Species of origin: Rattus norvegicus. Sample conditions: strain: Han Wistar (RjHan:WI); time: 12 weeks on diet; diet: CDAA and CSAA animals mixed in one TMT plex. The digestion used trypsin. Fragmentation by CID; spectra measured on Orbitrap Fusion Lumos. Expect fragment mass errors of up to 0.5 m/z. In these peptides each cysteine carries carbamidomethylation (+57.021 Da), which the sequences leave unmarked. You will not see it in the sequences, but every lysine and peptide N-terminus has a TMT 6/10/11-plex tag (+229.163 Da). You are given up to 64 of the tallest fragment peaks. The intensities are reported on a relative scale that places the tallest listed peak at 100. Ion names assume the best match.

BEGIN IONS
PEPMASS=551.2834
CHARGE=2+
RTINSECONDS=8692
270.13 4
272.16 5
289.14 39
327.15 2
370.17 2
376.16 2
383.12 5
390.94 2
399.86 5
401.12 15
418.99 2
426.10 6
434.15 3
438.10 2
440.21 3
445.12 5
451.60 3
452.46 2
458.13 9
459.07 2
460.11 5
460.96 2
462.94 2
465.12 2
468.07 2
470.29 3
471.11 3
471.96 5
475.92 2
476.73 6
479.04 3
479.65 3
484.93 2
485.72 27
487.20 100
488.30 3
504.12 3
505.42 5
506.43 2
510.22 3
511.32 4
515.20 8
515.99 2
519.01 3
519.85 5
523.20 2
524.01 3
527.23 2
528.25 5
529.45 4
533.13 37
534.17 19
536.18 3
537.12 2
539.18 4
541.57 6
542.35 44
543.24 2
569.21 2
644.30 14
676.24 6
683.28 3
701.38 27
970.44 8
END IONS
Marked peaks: y4-H2O 383.12 | y4 401.12 | y5-H2O 440.21 | y5 458.13 | y5 M+1 459.07 | a3 487.20 | b3 515.20 | parent-H2O 2+ 542.35 | y6-H2O 569.21 | b4 644.30 | b5-H2O 683.28 | b5 701.38 | b8 970.44
Best match: GIDEGPDGL [98%]
Formula: C44[13C]4H77N10[15N]O18
Theoretical neutral mass: 1100.5553 Da
Mass error: -2.7 ppm
Explained intensity: 46%
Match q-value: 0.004
Observed mass: 1100.552 Da
Peptide ends: one end was not made by the enzyme